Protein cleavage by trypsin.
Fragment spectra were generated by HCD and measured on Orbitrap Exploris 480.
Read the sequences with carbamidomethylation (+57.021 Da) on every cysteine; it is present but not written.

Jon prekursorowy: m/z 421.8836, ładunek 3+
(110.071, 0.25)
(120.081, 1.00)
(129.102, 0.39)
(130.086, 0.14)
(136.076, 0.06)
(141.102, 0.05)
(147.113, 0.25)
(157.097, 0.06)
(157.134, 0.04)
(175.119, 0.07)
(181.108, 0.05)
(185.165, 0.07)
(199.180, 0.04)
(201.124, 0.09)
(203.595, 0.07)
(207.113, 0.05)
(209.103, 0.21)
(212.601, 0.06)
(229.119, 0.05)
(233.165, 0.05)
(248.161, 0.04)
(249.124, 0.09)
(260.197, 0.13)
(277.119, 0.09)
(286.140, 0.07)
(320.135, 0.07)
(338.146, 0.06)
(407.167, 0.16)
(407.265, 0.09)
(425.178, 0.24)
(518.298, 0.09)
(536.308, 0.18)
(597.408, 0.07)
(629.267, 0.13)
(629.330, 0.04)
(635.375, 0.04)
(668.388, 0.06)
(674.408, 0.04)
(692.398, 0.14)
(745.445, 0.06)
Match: HAESFGVEFLK
Confidence: confident
Not ruled out: none in contention
Mods: none
Elemental formula: C59H86N14O17
Calculated mass: 1262.6295 Da
Share of listed intensity explained: 82%
Backbone bonds with an ion: 9 of 10
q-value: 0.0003
Measured neutral mass: 1262.629 Da
Stretches of unproven order: H1-A2
Labelled peaks:
(110.071, 0.25) [imm(H)]
(120.081, 1.00) [imm(F)]
(129.102, 0.39) [y1-H2O]
(130.086, 0.14) [y1-NH3]
(136.076, 0.06) [n/a]
(141.102, 0.05) [n/a]
(147.113, 0.25) [y1]
(157.097, 0.06) [int GV]
(157.134, 0.04) [n/a]
(175.119, 0.07) [n/a]
(181.108, 0.05) [a2]
(185.165, 0.07) [n/a]
(199.180, 0.04) [n/a]
(201.124, 0.09) [int VE-CO]
(203.595, 0.07) [n/a]
(207.113, 0.05) [n/a]
(209.103, 0.21) [b2]
(212.601, 0.06) [n/a]
(229.119, 0.05) [int VE]
(233.165, 0.05) [n/a]
(248.161, 0.04) [n/a]
(249.124, 0.09) [int EF-CO]
(260.197, 0.13) [y2]
(277.119, 0.09) [int EF]
(286.140, 0.07) [int GVE]
(320.135, 0.07) [b3-H2O]
(338.146, 0.06) [b3]
(407.167, 0.16) [b4-H2O]
(407.265, 0.09) [y3]
(425.178, 0.24) [b4]
(518.298, 0.09) [y4-H2O]
(536.308, 0.18) [y4]
(597.408, 0.07) [n/a]
(629.267, 0.13) [b6]
(629.330, 0.04) [n/a]
(635.375, 0.04) [y5]
(668.388, 0.06) [n/a]
(674.408, 0.04) [n/a]
(692.398, 0.14) [y6]
(745.445, 0.06) [n/a]